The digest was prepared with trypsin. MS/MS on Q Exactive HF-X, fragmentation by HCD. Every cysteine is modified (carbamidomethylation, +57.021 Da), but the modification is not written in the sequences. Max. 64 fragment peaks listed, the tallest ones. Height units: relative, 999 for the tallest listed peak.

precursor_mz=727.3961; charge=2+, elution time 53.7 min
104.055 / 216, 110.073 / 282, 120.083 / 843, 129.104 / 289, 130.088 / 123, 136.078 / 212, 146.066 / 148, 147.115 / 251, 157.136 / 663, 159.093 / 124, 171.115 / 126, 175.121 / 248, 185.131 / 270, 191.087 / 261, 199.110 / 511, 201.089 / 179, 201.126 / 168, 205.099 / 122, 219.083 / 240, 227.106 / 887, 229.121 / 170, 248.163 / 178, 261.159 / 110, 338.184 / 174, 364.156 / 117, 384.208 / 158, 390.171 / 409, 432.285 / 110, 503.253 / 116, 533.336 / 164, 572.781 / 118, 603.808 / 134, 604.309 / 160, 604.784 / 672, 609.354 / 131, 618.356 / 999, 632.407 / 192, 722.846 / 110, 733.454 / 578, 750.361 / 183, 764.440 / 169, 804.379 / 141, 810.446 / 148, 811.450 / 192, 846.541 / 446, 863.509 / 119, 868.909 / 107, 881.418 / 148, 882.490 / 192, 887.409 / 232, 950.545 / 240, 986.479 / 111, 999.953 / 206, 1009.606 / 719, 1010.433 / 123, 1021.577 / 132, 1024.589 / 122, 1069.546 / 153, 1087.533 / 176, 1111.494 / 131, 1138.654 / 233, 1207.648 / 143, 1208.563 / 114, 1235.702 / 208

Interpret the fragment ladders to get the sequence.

The neutral mass is 1452.778 Da for the 2+ precursor at m/z 727.3961.

y ladder, starting at 19.018 for water plus a proton, read from the C-terminus:
y1 147.115: +128.097 = K
y2 248.163: +101.048 = T
y4 432.285: +184.122 = a gap, perhaps A + L/I
y5 533.336: +101.051 = T
y6 632.407: +99.071 = V
y7 733.454: +101.047 = T
y8 846.541: +113.087 = L/I
y9 1009.606: +163.065 = Y
y10 1138.654: +129.048 = E
y11 1235.702: +97.048 = P
From the final y ion to the whole peptide (MH+): 218.08 = a gap, perhaps A + M(+15.99), or M + S

Combined: (218.08 Da)PEYLTVT(184.122 Da)TK. These steps give only the mass of each gap. L is written for L/I.

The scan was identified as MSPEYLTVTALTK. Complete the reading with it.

MS accounts for the 218.08 gap (calc. 218.073).
AL accounts for the 184.122 gap (calc. 184.121).
Its calculated mass is 1452.753 Da, and the precursor gives 1452.778.

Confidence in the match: 99%
Ion assignments: y11(2+) (618.356), y9 (1009.606), y7 (733.454), y8 (846.541), int. PEY (390.171), y1-18 (129.104), a2 (191.087), y1 (147.115), b2 (219.083), y10 (1138.654), immonium M (104.055), immonium Y (136.078), y11 (1235.702), y6 (632.407), y2 (248.163), y5 (533.336), int. PEYLT (604.309), y11-18(2+) (609.354), y1-17 (130.088), int. PEYL (503.253), y4 (432.285)
Another precursor seems to contribute: FTDAASVVIVDYR/2 at m/z 728.38, with y1 (175.121), y2 (338.184), b3 (364.156), y6 (764.440), y7 (863.509), y8 (950.545), y9 (1021.577), y11 (1207.648)